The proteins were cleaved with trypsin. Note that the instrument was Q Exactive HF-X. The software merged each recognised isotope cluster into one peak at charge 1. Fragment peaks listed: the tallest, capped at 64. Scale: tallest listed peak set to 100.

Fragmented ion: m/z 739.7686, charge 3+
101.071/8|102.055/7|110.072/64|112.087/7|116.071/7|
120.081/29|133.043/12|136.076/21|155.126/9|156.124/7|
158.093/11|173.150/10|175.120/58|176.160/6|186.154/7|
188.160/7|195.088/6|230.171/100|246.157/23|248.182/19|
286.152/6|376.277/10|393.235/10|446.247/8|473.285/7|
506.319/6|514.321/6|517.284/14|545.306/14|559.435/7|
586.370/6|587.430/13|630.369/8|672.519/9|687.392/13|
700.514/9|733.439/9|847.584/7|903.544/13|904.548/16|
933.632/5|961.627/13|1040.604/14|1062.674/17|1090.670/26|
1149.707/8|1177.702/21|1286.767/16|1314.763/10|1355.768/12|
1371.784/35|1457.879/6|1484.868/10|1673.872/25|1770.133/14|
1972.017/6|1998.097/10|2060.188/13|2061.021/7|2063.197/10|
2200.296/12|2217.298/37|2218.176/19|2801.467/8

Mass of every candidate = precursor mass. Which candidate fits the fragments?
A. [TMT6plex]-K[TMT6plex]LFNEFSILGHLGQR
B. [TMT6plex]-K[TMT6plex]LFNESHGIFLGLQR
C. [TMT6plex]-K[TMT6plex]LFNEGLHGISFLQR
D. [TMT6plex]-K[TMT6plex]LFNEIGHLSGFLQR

Pick B, [TMT6plex]-K[TMT6plex]LFNESHGIFLGLQR. Ion matches (b and y): 7 for A, 15 for B, 6 for C and 6 for D.

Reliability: confident, 99%
Assignments:
imm Q	101.071
imm E	102.055
imm H	110.072
imm R-NH3	112.087
imm F	120.081
y1-NH3	158.093
y1	175.120
cleaved tag	230.171
y2-NH3	286.152
y4	473.285
a1	559.435
y5	586.370
b1	587.430
a2	672.519
b2	700.514
y6	733.439
b3	847.584
y8	903.544
a4	933.632
b4	961.627
y9	1040.604
a5	1062.674
b5	1090.670
a6	1149.707
b6	1177.702
a7	1286.767
b7	1314.763
b8	1371.784
b9	1484.868
parent	2217.298